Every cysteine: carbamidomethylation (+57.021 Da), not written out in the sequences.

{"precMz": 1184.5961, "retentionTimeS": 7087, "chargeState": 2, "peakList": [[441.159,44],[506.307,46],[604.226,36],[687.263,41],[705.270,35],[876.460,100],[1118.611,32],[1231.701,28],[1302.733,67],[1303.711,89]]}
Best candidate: [Gln->pyro-Glu]-QVDDYTFTIALNKPASDFALR
Match confidence: 90%
Other contenders: n/a
Chemical formula: C108H162N26O34 | Precursor error: +1.3 ppm | Intensity explained: 83% | Bonds covered: 8 of 20 | Order taken from the database: Q1-D4, F7-I9, N12-K13, P14-D17, F18-R21
Peak assignments: 876.460 -> y8 | 1302.733 -> y12 | 506.307 -> y4 | 441.159 -> b4 | 687.263 -> b6-H2O | 604.226 -> b5 | 705.270 -> b6 | 1118.611 -> y10 | 1231.701 -> y11

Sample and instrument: The sample under study is from Microbacterium sp. Proteins were cut into peptides with trypsin. The data come from Q Exactive HF.